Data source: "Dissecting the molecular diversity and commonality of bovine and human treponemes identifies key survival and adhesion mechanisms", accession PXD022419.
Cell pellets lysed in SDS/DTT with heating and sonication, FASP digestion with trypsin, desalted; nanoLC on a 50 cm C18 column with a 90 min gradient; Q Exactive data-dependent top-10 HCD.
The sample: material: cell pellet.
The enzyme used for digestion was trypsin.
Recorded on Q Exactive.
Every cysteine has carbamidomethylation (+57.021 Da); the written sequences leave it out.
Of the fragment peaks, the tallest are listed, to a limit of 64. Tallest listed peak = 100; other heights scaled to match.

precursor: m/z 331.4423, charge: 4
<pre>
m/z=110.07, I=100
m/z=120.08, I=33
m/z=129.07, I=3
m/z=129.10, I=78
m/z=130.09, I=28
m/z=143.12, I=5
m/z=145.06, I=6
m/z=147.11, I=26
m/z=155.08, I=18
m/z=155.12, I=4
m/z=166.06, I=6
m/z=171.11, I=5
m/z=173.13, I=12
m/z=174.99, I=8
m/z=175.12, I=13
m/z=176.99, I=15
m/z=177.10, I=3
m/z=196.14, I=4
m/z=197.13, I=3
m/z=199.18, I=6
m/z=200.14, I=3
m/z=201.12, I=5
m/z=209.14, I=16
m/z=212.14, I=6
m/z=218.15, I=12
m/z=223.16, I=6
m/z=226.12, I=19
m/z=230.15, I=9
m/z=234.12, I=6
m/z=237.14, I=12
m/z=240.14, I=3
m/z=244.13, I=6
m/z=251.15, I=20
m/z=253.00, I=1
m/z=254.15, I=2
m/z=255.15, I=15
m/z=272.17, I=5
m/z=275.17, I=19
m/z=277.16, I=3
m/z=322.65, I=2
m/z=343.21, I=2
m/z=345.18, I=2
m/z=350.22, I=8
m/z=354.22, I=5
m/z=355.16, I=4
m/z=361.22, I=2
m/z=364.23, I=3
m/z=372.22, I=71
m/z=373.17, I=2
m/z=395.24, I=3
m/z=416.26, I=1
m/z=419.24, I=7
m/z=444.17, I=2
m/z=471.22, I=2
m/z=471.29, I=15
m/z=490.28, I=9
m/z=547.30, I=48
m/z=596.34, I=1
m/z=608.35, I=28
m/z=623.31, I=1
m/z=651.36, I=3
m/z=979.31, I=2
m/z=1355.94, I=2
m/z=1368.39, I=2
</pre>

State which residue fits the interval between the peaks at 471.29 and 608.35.
The spacing of 137.06 matches histidine (H), whose residue mass is 137.06.

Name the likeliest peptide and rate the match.
TKDGSLLHVPGAK - confident, 99%

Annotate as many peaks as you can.
110.07 is H immonium, 129.10 is y1-H2O, 372.22 is y4, 547.30 is y11++, 608.35 is y6, 130.09 is y1-NH3, 147.11 is y1, 251.15 is int. LH, 275.17 is y3, 226.12 is int. PGA, 155.08 is int. PG, 209.14 is int. HV-CO, 471.29 is y5, 237.14 is int. HV, 218.15 is y2, 230.15 is b2, 350.22 is int. LHV, 212.14 is b2-H2O, 145.06 is int. GS, 244.13 is int. KD, 223.16 is int. LH-CO, 201.12 is y2-NH3, 354.22 is y4-H2O, 129.07 is int. GA, 200.14 is y2-H2O, 364.23 is int. LLH, 197.13 is int. VP, 361.22 is y7++, 471.22 is b5-H2O, 345.18 is b3, 254.15 is int. VPG, 373.17 is int. DGSL

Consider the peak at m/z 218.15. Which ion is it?
The peak at m/z 218.15 is assigned to y2, which represents the last 2 residues (AK), charge 1+.

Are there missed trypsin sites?
Total missed: 1 (after K2).

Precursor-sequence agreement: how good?
The calculated m/z equals 331.4411; accordingly, the error equals +3.5 ppm.